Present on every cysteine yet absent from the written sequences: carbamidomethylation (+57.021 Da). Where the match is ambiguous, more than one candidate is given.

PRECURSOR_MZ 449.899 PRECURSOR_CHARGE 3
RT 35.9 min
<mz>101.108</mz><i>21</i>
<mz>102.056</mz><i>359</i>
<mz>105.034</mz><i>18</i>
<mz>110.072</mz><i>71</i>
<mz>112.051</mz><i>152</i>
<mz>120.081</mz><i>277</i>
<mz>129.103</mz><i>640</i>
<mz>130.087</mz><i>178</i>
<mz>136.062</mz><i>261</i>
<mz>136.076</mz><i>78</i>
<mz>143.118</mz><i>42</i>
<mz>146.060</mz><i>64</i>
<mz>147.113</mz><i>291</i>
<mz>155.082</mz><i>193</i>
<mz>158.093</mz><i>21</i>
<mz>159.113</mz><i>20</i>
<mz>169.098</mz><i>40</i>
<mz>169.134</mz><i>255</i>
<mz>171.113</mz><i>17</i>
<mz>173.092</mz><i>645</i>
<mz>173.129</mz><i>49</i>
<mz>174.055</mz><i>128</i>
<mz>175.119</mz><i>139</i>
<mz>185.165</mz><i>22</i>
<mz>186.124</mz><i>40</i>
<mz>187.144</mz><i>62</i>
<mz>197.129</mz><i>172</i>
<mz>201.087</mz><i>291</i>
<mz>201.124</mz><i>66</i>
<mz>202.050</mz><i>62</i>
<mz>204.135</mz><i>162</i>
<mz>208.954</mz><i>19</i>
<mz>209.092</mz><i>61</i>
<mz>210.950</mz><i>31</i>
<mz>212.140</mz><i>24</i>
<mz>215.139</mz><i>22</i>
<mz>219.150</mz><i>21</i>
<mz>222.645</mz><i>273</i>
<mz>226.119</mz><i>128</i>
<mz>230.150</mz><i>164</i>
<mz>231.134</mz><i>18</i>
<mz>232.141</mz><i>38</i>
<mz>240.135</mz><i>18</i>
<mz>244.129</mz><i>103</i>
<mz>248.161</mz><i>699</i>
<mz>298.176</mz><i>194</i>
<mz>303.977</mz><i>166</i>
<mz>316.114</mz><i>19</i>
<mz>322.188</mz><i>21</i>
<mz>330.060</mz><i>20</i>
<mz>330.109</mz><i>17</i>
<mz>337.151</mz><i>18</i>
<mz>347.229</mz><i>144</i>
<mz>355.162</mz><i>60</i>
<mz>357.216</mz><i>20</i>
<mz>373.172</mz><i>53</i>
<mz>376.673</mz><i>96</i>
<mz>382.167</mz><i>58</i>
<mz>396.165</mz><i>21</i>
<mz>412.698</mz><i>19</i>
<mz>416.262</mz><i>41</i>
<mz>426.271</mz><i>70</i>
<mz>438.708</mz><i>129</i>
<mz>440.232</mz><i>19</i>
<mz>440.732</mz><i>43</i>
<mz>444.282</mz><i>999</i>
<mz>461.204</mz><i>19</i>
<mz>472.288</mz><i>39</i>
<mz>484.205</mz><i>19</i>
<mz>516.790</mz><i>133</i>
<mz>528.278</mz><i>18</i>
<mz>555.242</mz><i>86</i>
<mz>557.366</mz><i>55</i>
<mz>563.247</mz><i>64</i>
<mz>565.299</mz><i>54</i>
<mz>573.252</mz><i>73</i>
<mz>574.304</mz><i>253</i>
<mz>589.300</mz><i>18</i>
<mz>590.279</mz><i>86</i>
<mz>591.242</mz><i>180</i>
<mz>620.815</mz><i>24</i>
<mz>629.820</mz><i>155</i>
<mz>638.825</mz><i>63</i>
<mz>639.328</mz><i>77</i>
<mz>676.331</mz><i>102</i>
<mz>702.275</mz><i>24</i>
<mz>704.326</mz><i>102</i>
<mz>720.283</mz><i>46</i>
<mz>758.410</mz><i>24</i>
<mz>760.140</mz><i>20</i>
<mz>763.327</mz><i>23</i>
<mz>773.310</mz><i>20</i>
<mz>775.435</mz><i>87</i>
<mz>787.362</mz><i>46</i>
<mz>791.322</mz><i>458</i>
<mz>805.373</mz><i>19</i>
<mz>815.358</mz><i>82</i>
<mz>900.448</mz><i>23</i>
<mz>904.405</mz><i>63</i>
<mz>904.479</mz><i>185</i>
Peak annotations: 101.108 imm. K | 102.056 imm. E | 129.103 y1-H2O | 130.087 y1-NH3 | 147.113 y1 | 169.134 int. PV-CO | 173.092 a2 | 173.129 int. VT-CO | 197.129 int. PV | 201.087 b2 | 201.124 int. VT | 222.645 y4^2 | 230.150 y2-H2O | 231.134 y2-NH3 | 244.129 int. DK | 248.161 y2 | 298.176 int. PVT | 316.114 b3 | 347.229 y3 | 355.162 int. EDK-H2O | 373.172 int. EDK | 396.165 b6^2 | 426.271 y4-H2O | 444.282 y4 | 461.204 int. EW(+31.99)I | 516.790 y8^2 | 528.278 int. W(+31.99)IPV | 555.242 b5-H2O | 557.366 y5 | 565.299 y9-H2O^2 | 573.252 b5 | 574.304 y9^2 | 589.300 int. KEW(+31.99)I | 591.242 int. DKEW(+31.99) | 629.820 y10-H2O^2 | 638.825 y10^2 | 639.328 y10^2 13C | 758.410 y6-NH3 | 763.327 a6 | 773.310 b6-H2O | 775.435 y6 | 791.322 b6 | 904.405 b7 | 904.479 y7
Ranking:
#1 AEDKEW(+31.99)IPVTK, probability 90%
Modifications: dioxidation on W6
Formula: C60H94N14O21
Share of listed intensity explained: 69%
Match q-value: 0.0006
Protein: Small ribosomal subunit protein uS5 (Rps2, P25444)
Protein positions: 55-65
Measured neutral mass: 1346.675 Da
Order not fixed by the main ion series: none

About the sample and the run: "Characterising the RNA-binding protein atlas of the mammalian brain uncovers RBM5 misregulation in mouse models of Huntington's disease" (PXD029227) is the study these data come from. Sample from Mus musculus. Conditions of this sample: material: brain hemisphere dissociated cells; genotype: wild type (R6/2 littermate); treatment: UV cross-linked (254 nm); extract: oligo(dT) pull-down of RNA-bound peptides; method: Q Exactive HF, C18 nanoLC, DDA. Proteolytic enzyme: trypsin. The technique used to fragment the peptides was HCD.